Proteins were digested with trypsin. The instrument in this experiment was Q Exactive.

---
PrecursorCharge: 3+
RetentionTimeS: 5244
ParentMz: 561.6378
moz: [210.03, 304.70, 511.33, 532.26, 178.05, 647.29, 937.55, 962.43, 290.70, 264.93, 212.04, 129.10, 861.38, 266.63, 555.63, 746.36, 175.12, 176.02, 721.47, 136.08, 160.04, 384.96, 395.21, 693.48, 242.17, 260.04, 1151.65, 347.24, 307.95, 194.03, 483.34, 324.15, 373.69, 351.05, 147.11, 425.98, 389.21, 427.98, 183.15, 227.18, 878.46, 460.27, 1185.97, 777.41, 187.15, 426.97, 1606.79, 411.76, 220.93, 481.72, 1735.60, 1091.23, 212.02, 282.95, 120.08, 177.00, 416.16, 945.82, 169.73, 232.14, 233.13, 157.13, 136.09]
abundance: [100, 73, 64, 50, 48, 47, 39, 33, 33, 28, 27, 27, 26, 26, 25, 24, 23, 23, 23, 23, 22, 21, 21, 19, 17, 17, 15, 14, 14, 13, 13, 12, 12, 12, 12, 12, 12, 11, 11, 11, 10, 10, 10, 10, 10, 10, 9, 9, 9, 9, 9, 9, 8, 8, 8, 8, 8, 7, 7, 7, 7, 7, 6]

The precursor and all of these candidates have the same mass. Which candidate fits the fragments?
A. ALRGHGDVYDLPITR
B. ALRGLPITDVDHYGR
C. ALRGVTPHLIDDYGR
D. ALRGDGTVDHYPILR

Which one? B, ALRGLPITDVDHYGR.

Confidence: 0.99
Explained peaks:
imm Y	136.08
a2+	157.13
y1+	175.12
y2+	232.14
y4++	266.63
b6++	304.70
y5++	324.15
y6++	373.69
y3+	395.21
b8++	411.76
int. DHY	416.16
b9-H2O++	460.27
y8++	481.72
a5+	483.34
b5+	511.33
y4+	532.26
precursor-H2O+++	555.63
y5+	647.29
a7+	693.48
b7+	721.47
y6+	746.36
y7+	861.38
b9+	937.55
y8+	962.43
b11+	1151.65